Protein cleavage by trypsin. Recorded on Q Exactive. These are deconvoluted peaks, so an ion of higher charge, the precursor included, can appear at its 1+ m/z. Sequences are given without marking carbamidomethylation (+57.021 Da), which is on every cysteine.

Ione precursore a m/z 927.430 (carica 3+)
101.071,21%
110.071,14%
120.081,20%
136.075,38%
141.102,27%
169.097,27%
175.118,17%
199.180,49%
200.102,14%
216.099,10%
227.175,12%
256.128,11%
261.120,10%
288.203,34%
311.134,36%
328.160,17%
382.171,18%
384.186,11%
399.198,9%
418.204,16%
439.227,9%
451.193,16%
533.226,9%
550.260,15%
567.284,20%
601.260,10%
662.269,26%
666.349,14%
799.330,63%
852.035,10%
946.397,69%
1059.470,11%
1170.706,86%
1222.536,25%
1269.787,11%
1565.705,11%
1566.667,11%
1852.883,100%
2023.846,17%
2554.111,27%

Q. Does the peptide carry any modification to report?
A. No modifications to list.

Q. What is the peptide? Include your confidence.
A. IIPASQFNQTDIDDYIFHEDNER (high)

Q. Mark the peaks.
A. 101.07 -> imm Q, 110.07 -> imm H, 120.08 -> imm F, 136.08 -> imm Y, 141.10 -> int(PA-CO), 169.10 -> int(PA), 175.12 -> y1, 199.18 -> a2, 216.10 -> int(SQ), 227.18 -> b2, 256.13 -> int(PAS), 384.19 -> int(PASQ), 418.20 -> y3, 533.23 -> y4, 662.27 -> y5, 799.33 -> y6, 852.04 -> y21³⁺, 946.40 -> y7, 1059.47 -> y8, 1222.54 -> y9, 1565.71 -> y12, 2023.85 -> y16, 2554.11 -> y21